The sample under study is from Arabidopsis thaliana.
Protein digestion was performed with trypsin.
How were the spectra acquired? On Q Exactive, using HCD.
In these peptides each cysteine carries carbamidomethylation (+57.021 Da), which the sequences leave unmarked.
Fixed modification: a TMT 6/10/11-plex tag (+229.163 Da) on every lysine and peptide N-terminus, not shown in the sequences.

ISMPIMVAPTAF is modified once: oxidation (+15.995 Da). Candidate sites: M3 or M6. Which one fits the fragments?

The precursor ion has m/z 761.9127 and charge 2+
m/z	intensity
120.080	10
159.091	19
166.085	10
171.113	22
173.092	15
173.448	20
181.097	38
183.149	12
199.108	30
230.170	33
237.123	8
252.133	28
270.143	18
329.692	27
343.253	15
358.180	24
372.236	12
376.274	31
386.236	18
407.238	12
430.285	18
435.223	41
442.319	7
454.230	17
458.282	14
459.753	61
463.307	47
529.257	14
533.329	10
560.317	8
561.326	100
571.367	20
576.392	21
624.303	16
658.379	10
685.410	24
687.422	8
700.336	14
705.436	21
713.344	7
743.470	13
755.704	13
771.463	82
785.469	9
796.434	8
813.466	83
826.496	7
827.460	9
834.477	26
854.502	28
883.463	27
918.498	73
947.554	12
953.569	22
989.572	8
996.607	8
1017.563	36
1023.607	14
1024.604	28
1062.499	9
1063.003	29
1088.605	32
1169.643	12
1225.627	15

The site of modification is M6; the peptide is ISMPIM[Oxidation]VAPTAF. With the modification on M6 there is a fit to b3 at 561.326, b4 at 658.379 and b5 at 771.463; with it on M3 there is not.

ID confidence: 0.99
Matched peaks: 120.080 F immonium, 166.085 y1, 230.170 intact tag, 237.123 y2, 252.133 internal APT-H2O, 270.143 internal APT, 343.253 b1, 358.180 internal PIM[Oxidation], 430.285 b2, 435.223 y4, 533.329 a3, 561.326 b3, 658.379 b4, 743.470 a5, 771.463 b5, 854.502 b6-CH4SO, 918.498 b6, 953.569 b7-CH4SO, 989.572 a7, 1017.563 b7, 1024.604 b8-CH4SO, 1088.605 b8